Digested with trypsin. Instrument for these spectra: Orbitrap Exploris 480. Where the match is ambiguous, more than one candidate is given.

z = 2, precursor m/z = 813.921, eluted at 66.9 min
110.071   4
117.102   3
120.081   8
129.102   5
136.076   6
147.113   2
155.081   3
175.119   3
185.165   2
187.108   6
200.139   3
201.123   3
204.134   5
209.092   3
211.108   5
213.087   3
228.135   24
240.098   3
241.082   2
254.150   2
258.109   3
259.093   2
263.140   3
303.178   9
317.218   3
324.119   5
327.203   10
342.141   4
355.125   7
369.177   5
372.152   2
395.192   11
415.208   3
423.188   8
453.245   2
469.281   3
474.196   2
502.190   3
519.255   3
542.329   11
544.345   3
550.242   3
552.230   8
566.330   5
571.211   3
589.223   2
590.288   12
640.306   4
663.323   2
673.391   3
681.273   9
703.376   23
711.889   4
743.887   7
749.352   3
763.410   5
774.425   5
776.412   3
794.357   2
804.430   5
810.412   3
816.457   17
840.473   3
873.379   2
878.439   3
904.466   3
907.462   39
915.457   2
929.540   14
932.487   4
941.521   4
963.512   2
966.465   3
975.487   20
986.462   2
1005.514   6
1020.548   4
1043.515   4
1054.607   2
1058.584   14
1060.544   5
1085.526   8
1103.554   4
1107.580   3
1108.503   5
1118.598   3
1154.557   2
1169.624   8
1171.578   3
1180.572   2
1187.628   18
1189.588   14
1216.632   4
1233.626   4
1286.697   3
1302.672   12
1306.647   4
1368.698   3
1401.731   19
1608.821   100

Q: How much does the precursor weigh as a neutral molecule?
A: Subtract 1.00728 from the m/z and multiply the result by 2: 1625.827 Da.

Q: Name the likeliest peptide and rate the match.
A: QPDVEELIIATDAGR, almost certain, 99%

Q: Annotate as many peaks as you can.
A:
703.376	y_7
1401.731	y_13
1187.628	y_11
816.457	y_8
1058.584	y_10
929.540	y_9
590.288	y_6
303.178	y_3
681.273	b_6-NH3
423.188	b_4-NH3
1169.624	y_11-H2O
552.230	b_5-NH3
324.119	b_3-NH3
1306.647	b_12-H2O
519.255	y_5
175.119	y_1
1286.697	y_12
209.092	b_2-NH3
794.357	b_7-NH3
Likely also present: KM(ox)GDTVTFETVIQPDALEFQR (3+), giving b_7 749.352, y_6 763.410, y_7 878.439, y_8 975.487, y_9 1103.554, y_10 1216.632